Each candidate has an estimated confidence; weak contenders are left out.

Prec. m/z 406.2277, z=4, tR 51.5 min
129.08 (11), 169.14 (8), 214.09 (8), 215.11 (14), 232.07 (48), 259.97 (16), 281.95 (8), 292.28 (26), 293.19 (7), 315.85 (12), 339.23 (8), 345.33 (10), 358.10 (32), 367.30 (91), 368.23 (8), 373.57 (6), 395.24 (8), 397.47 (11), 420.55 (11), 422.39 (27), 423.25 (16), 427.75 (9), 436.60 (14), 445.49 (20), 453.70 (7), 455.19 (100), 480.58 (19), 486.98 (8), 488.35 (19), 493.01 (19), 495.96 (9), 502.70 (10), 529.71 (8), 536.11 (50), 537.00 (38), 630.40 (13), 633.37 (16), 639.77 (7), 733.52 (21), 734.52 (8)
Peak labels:
y3 +VVK 345.33
y7 733.52
y7++ 367.30
y10++ +PLQ 536.11
y10+++ 358.10
y12+++ +YK 455.19
b2 +C(+57.02)V 259.97
b7++ 445.49
b11++ 639.77
b13+++ +VV 493.01
y1-H2O 129.08
a2 232.07
a3 395.24
b5-H2O or b11-H2O++ 630.40
y7 iso1 734.52
Proposed sequence: C(+57.02)VYKPLQPGPHVVK (99%)
Molecular formula: C75H120N20O18S; Calculated mass: 1620.8810 Da; Matched intensity: 58%; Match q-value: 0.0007; Protein match: Filamin B (FLNB, A0A8C0PEU4); Protein positions: 416-429

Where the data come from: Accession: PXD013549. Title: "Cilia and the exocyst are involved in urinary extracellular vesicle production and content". Sample from Canis lupus familiaris. The sample: strain: MDCK; material: extracellular vesicles from conditioned medium; medium: MEM with 5% exosome-depleted FBS; extract: ultracentrifugation pellet, tryptic digest. Proteins were subjected to digestion with trypsin. MS/MS acquired on LTQ Orbitrap Elite. Fragment tolerance: 0.5 m/z.